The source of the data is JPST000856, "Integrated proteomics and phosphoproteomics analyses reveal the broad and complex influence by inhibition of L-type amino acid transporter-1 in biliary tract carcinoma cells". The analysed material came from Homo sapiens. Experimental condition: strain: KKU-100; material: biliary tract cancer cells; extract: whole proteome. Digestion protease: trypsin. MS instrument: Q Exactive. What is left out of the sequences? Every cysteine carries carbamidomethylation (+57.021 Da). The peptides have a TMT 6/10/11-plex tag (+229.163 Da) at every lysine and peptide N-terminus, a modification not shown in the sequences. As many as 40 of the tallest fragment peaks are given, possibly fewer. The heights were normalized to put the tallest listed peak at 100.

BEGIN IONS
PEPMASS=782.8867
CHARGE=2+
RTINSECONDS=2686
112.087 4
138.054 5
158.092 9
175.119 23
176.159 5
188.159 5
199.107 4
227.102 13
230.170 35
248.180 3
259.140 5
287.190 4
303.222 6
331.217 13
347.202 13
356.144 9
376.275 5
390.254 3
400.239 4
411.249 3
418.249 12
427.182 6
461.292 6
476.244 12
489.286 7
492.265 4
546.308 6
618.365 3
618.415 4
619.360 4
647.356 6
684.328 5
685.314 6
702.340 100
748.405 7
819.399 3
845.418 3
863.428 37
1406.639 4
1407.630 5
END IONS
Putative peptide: TSAGTTDPEEATR [99%]
Molecular formula: C60[13C]4H106N17[15N]O27
Theoretical neutral mass: 1563.7579 Da
Explained intensity: 87%
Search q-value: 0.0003
Protein: Ensconsin (MAP7, Q14244)
Organism: Homo sapiens
Residues whose order the peaks leave open: P8-E9, A11-T12
Peak assignments:
m/z 702.34: y6
m/z 863.43: b7
m/z 230.17: tag ion
m/z 175.12: y1
m/z 331.22: b1
m/z 227.10: internal-PE
m/z 347.20: y3
m/z 418.25: b2
m/z 476.24: y4
m/z 356.14: internal-PEE
m/z 158.09: y1-17
m/z 748.41: b6
m/z 489.29: b3
m/z 427.18: internal-PEEA
m/z 546.31: b4
m/z 461.29: a3
m/z 303.22: a1
m/z 685.31: y6-17
m/z 647.36: b5
m/z 259.14: y2-17
m/z 684.33: y6-18
m/z 619.36: a5
m/z 199.11: internal-PE-28
m/z 112.09: imm R-17
m/z 400.24: b2-18
m/z 390.25: a2
m/z 845.42: b7-18